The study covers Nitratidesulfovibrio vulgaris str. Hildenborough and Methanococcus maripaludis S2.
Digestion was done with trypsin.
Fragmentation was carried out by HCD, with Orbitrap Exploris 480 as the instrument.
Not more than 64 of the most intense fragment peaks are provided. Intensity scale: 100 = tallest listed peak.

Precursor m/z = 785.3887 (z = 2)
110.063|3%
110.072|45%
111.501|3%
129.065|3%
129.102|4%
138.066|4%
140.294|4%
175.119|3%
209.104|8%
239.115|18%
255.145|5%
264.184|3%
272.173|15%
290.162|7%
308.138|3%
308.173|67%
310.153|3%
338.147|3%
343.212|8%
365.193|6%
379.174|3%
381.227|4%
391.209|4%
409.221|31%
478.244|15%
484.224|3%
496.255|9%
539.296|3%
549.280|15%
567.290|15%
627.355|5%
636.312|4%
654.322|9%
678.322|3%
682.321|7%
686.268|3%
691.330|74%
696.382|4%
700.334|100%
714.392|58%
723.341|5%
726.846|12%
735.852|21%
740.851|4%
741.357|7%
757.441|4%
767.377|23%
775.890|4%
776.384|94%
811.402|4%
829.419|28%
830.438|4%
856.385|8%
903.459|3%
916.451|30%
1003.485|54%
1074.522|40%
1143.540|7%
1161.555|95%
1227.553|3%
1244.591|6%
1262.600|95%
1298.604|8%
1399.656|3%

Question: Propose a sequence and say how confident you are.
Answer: VAHTSASSN(deam)SGNLAPR
Confidence: almost certain

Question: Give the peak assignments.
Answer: Imm-H 110.072, y1 175.119, AH internal 209.104, HT internal 239.115, y2-NH3 255.145, y2 272.173, b3-H2O 290.162, b3 308.173, AHT internal 310.153, y3 343.212, a4 381.227, b4-H2O 391.209, b4 409.221, b5-H2O 478.244, b5 496.255, a6 539.296, b6-H2O 549.280, b6 567.290, y6 627.355, b7-H2O 636.312, b7 654.322, y14-H2O 2+ 691.330, y7-H2O 696.382, y14 2+ 700.334, y7 714.392, b8-H2O 723.341, y15-H2O 2+ 726.846, y15 2+ 735.852, b8 741.357, precursor-H2O 2+ 776.384, y8-H2O 811.402, y8 829.419, b9 856.385, y9 916.451, y10 1003.485, y11 1074.522, y12-H2O 1143.540, y12 1161.555, y13-H2O 1244.591, y13 1262.600, b14 1298.604, y14 1399.656

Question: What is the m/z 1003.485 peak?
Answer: m/z: 1003.485 | Ion: y10 | Description: the last 10 residues (SSNSGNLAPR), charge 1+

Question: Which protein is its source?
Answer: Phosphonate ABC transporter, periplasmic phosphonate-binding protein, putative (DVU_1937, Q72AQ5, Nitratidesulfovibrio vulgaris), residues 169 to 184.

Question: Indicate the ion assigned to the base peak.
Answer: m/z 700.334 is labelled y14 2+, which refers to the last 14 residues (HTSASSNSGNLAPR), charge 2+.